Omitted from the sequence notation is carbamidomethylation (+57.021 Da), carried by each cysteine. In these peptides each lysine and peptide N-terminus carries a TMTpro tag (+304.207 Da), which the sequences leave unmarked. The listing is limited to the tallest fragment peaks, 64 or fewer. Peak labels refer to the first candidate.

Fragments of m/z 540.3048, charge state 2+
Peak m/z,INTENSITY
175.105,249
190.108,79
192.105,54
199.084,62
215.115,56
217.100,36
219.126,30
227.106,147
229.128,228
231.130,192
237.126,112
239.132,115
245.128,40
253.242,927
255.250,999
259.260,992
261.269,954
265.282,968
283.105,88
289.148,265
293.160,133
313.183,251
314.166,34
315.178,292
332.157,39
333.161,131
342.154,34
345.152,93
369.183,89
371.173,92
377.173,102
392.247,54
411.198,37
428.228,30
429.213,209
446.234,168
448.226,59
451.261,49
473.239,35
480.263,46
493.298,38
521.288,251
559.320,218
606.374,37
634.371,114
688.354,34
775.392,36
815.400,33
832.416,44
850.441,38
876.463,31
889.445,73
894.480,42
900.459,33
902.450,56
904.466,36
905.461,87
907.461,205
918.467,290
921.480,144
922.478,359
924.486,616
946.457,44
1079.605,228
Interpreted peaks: 446.23 (y(4)); 559.32 (y(5) +L); 688.35 (y(6) +E); 392.25 (b(1) +S); 521.29 (b(2) +E); 634.37 (b(3) +L); 245.13 (y(2)-NH3); 332.16 (y(3)-NH3); 428.23 (y(4)-H2O); 429.21 (y(4)-NH3); 493.30 (a(2)); 606.37 (a(3)); 1079.61 (parent)
Shortlist:
1. SELPSSR	0.90
Mods: only the fixed ones
Cleavages seen: 3 of 6
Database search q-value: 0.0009

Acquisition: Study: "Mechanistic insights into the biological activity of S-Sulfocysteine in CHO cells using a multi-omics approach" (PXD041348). The analysed material came from Cricetulus griseus. The sample: run type: fraction series; strain: CHO-K1 GS; material: cells; extract: tryptic peptides, high pH reversed-phase fraction; fraction: fraction 1. The protease used was trypsin. Acquisition was done on timsTOF Pro.